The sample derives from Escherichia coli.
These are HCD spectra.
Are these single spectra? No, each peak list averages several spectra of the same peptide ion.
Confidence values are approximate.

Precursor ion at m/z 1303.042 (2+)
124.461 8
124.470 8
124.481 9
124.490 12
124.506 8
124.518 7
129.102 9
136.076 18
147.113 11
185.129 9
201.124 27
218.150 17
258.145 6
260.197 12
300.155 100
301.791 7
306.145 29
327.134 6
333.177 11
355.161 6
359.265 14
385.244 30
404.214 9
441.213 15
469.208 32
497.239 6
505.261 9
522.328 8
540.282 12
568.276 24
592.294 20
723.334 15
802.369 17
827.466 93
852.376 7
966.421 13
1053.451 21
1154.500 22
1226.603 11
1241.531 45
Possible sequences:
1. VAS[Phospho]QY[Phospho]EKIGDISTSNEMSTADAK (65%)
2. VASQY[Phospho]EKIGDIS[Phospho]TSNEMSTADAK (25%)
The doubt is over which residue is modified.
Annotation for the first candidate: 129.102 [y(1)-H2O]; 136.076 [imm Y]; 147.113 [y(1)]; 201.124 [y(2)-NH3]; 218.150 [y(2)]; 333.177 [y(3)]; 404.214 [y(4)]; 505.261 [y(5)]; 592.294 [y(6)]; 723.334 [y(7)]; 852.376 [y(8)]; 966.421 [y(9)]; 1053.451 [y(10)]; 1154.500 [y(11)]; 1241.531 [y(12)]